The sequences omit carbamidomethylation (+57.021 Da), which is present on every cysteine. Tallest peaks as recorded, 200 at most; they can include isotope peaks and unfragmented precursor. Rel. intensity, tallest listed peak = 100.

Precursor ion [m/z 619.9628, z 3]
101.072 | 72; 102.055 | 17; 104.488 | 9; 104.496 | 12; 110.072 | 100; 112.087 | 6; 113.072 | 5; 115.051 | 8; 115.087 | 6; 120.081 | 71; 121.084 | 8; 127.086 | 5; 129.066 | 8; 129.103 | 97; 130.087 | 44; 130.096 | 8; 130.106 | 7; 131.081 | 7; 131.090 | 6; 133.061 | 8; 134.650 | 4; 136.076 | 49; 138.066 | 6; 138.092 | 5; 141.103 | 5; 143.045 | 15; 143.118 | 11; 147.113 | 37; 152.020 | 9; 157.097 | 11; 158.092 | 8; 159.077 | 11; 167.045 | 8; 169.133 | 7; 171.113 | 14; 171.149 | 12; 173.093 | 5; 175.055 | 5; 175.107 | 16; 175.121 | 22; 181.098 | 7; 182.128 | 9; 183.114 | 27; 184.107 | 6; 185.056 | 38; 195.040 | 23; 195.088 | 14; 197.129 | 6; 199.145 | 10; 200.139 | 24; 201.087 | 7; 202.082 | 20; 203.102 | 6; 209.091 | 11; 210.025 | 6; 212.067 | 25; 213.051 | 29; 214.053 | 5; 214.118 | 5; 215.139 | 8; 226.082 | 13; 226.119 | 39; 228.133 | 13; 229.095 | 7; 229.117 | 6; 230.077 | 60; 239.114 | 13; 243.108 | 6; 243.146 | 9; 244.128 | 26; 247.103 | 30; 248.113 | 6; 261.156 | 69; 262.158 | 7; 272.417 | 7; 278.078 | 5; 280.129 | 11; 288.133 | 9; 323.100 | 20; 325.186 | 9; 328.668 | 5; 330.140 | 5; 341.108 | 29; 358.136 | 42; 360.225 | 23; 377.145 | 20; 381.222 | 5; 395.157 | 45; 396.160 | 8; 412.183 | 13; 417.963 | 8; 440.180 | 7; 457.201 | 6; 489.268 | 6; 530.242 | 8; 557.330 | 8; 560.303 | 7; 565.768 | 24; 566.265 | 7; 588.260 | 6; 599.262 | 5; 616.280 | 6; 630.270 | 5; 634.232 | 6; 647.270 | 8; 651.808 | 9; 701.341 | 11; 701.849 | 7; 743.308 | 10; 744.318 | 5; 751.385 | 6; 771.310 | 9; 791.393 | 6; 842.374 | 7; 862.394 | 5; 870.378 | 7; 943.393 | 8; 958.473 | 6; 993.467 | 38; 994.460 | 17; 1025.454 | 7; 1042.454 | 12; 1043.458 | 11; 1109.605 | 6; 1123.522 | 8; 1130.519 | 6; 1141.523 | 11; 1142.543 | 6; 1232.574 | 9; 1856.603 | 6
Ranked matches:
1) DNQVVATHGDFNAEVNK, 99%
Mods: none | Elemental formula: C78H120N24O29 | Calculated monoisotopic mass: 1856.8653 Da | Mass error: +0.7 ppm | Share of listed intensity explained: 49% | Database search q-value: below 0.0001 | From protein: Periplasmic nitrate reductase (napA, Q7WIQ1) | Protein positions: 61-77 | Measured neutral mass: 1856.867 Da | Stretches of unproven order: D1-N2, A6-T7, G9-N12
Ion assignments: immonium Q 101.072, immonium E 102.055, immonium H 110.072, immonium F 120.081, immonium F isotope 121.084, y1-H2O 129.103, y1-NH3 130.087, y1-H2O isotope 130.106, y2^2 131.081, y1 147.113, a2 202.082, b2-H2O 212.067, b2-NH3 213.051, b2-NH3 isotope 214.053, b2 230.077, y2-H2O 243.146, y2-NH3 244.128, y2 261.156, y2 isotope 262.158, y6-H2O^2 328.668, a3 330.140, b3-NH3 341.108, b3 358.136, y3 360.225, DFN internal 377.145, b4-NH3 440.180, b4 457.201, y4 489.268, y5 560.303, y10^2 565.768, y10^2 isotope 566.265, y12^2 651.808, y13^2 701.341, y13^2 isotope 701.849, y9 993.467, y10 1130.519

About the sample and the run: The analysed material came from Bordetella bronchiseptica. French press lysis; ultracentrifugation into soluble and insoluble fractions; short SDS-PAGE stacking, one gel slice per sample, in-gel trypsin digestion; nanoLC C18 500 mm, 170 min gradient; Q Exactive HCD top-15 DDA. Conditions of this sample: material: cells; medium: Stainer-Scholte medium. The digest was prepared with trypsin. Instrument of acquisition: Q Exactive.